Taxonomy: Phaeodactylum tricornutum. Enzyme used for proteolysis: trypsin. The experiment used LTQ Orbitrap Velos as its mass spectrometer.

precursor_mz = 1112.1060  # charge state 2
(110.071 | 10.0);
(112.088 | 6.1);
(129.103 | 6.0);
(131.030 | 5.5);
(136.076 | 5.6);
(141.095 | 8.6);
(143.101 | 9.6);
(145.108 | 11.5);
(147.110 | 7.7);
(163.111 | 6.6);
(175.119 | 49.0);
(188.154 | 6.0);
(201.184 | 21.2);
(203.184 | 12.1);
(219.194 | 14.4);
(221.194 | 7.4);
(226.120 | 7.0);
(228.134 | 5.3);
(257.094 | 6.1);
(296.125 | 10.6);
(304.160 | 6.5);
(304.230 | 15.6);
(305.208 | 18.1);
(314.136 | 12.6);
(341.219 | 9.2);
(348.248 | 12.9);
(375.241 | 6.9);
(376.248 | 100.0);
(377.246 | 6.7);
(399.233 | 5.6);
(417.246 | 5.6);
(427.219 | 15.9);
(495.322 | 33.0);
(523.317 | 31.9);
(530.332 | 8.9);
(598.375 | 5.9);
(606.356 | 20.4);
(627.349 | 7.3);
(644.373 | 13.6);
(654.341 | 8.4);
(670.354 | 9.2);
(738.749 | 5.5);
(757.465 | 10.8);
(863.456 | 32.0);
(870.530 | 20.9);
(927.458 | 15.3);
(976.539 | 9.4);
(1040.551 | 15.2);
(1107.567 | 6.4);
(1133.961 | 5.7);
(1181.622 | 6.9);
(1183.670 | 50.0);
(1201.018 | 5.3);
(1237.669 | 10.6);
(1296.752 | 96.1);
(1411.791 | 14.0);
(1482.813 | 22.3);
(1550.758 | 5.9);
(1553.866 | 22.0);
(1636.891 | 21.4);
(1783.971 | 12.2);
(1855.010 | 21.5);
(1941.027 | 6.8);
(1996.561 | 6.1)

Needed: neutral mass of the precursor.
Multiplying (m/z − 1.00728) by 2 gives a neutral mass of 2222.197 Da.

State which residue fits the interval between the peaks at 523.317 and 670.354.
The peaks are 147.037 apart, matching methionine (M) with oxidation with residue mass 147.035.

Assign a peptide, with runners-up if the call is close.
1. (+304.21)-AFM(+15.99)AADLPSELINLLER, probability 0.99

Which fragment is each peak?
* 376.248 = b1
* 1296.752 = y11
* 1183.670 = y10
* 175.119 = y1
* 495.322 = a2
* 863.456 = b6-64
* 523.317 = b2
* 1482.813 = y13
* 1553.866 = y14
* 1636.891 = y15-64
* 870.530 = y7
* 606.356 = b3-64
* 427.219 = LPSE internal
* 927.458 = b6
* 1040.551 = b7
* 1411.791 = y12
* 644.373 = y5
* 348.248 = a1
* 314.136 = PSE internal
* 1783.971 = y16-64
* 757.465 = y6
* 296.125 = PSE-18 internal
* 976.539 = b7-64
* 670.354 = b3
* 341.219 = LIN internal
* 530.332 = y4
* 627.349 = y5-17
* 304.160 = y2
* 112.088 = imm R-17
* 417.246 = y3
* 399.233 = y3-18
* 228.134 = IN internal

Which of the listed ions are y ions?
y1, y2, y3, y4, y5, y6, y7, y10, y11, y12, y13 and y14.

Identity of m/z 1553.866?
Peak at m/z 1553.866, assigned y14: the last 14 residues (AADLPSELINLLER), charge 1+.

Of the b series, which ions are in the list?
b1, b2, b3, b6 and b7.